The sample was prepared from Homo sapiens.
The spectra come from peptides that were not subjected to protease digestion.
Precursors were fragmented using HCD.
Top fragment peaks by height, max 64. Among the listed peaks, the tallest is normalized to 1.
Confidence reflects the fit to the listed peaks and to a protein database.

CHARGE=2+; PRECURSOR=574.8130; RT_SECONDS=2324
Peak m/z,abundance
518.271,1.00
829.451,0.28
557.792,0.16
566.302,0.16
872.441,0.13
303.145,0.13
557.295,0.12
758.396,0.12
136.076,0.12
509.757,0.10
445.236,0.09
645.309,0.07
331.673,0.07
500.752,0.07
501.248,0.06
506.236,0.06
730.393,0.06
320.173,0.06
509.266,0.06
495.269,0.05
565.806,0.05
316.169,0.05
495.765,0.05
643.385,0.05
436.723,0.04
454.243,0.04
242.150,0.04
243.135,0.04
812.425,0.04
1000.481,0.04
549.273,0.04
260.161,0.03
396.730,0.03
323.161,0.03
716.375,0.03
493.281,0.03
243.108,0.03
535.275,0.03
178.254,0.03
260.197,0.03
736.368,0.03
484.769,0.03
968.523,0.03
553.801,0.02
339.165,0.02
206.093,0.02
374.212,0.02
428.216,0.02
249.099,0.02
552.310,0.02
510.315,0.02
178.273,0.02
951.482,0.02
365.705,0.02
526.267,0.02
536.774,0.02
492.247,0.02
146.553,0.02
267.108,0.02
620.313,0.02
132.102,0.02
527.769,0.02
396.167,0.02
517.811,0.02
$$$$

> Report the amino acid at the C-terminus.
L/I = leucine or isoleucine.

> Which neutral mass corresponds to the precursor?
Taking the proton mass 1.00728 off the m/z and then multiplying by 2 gives 1147.611 Da.

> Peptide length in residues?
It contains 9 residues.

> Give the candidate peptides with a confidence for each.
- YRGERINQL (99%)

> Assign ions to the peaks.
132.102,y1
260.161,y2
643.385,y5
829.451,y7
493.281,y8(2+)
320.173,b2
506.236,b4
331.673,b5(2+)
445.236,b7(2+)
509.266,b8(2+)
242.150,y2-18
243.135,y2-17
812.425,y7-17
968.523,y8-17
484.769,y8-17(2+)
303.145,b2-17
645.309,b5-17
323.161,b5-17(2+)
758.396,b6-17
872.441,b7-17
436.723,b7-17(2+)
500.752,b8-17(2+)
565.806,parent-18(2+)
566.302,parent-17(2+)
243.108,int NQ
136.076,imm. Y

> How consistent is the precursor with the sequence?
The theoretical m/z is 574.8122, which gives an error of +1.4 ppm.

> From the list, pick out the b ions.
b2, b4, b5, b7 and b8.